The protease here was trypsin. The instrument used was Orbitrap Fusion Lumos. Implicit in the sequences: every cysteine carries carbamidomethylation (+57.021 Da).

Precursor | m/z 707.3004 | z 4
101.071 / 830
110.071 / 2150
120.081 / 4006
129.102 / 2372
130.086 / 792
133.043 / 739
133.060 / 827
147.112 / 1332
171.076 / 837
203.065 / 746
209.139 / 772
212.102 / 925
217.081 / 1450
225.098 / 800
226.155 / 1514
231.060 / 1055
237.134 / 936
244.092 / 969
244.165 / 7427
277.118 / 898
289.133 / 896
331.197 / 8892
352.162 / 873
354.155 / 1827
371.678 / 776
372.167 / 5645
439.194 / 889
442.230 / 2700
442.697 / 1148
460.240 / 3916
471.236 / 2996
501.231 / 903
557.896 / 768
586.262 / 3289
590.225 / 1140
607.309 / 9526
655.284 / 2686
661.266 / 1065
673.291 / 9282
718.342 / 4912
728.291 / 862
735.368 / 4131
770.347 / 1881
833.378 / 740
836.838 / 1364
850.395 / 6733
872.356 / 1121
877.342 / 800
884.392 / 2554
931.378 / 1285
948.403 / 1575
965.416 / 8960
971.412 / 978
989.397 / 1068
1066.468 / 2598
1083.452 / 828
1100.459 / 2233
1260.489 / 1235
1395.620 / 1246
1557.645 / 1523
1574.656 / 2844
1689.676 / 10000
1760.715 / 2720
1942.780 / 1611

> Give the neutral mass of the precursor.
By the relation M = (m/z − 1.00728) × 4, M is 2825.172 Da.

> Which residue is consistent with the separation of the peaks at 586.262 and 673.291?
The gap is 87.029, which matches serine (S), residue mass 87.032.

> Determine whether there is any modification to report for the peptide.
No modification to report.

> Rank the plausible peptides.
FSHVDSPNSECKGEDATDDQFESPK [very high, 99%]

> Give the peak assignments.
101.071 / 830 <Imm-Q>
110.071 / 2150 <Imm-H>
120.081 / 4006 <Imm-F>
129.102 / 2372 <y(1)-H2O+>
130.086 / 792 <y(1)-NH3+>
133.043 / 739 <Imm-C(cam)>
133.060 / 827 <none>
147.112 / 1332 <y(1)+>
171.076 / 837 <none>
203.065 / 746 <internal DS>
209.139 / 772 <internal HV-CO>
212.102 / 925 <internal PN>
217.081 / 1450 <internal SE>
225.098 / 800 <internal SH>
226.155 / 1514 <y(2)-H2O+>
231.060 / 1055 <internal DD>
237.134 / 936 <internal HV>
244.092 / 969 <internal DQ>
244.165 / 7427 <y(2)+>
277.118 / 898 <internal FE>
289.133 / 896 <internal CK>
331.197 / 8892 <y(3)+>
352.162 / 873 <internal HVD>
354.155 / 1827 <b(3)-H2O+>
371.678 / 776 <none>
372.167 / 5645 <b(3)+>
439.194 / 889 <internal SHVD>
442.230 / 2700 <y(4)-H2O+>
442.697 / 1148 <b(8)++>
460.240 / 3916 <y(4)+>
471.236 / 2996 <b(4)+>
501.231 / 903 <none>
557.896 / 768 <none>
586.262 / 3289 <b(5)+>
590.225 / 1140 <none>
607.309 / 9526 <y(5)+>
655.284 / 2686 <b(6)-H2O+>
661.266 / 1065 <none>
673.291 / 9282 <b(6)+>
718.342 / 4912 <y(6)-NH3+>
728.291 / 862 <none>
735.368 / 4131 <y(6)+>
770.347 / 1881 <b(7)+>
833.378 / 740 <y(7)-NH3+>
836.838 / 1364 <b(15)-NH3++>
850.395 / 6733 <y(7)+>
872.356 / 1121 <b(16)-NH3++>
877.342 / 800 <none>
884.392 / 2554 <b(8)+>
931.378 / 1285 <b(17)++>
948.403 / 1575 <y(8)-NH3+>
965.416 / 8960 <y(8)+>
971.412 / 978 <b(9)+>
989.397 / 1068 <none>
1066.468 / 2598 <y(9)+>
1083.452 / 828 <b(10)-NH3+>
1100.459 / 2233 <b(10)+>
1260.489 / 1235 <b(11)+>
1395.620 / 1246 <none>
1557.645 / 1523 <b(14)-NH3+>
1574.656 / 2844 <b(14)+>
1689.676 / 10000 <b(15)+>
1760.715 / 2720 <b(16)+>
1942.780 / 1611 <y(17)+>

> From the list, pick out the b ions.
b3, b4, b5, b6, b7, b8, b9, b10, b11, b14, b15, b16 and b17.

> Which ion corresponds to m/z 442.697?
The m/z 442.697 peak is b(8)++, meaning the first 8 residues (FSHVDSPN), charge 2+.

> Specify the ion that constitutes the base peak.
Identity of m/z 1689.676: b(15)+ - the first 15 residues (FSHVDSPNSECKGED), charge 1+.

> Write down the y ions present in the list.
y1, y2, y3, y4, y5, y6, y7, y8, y9 and y17.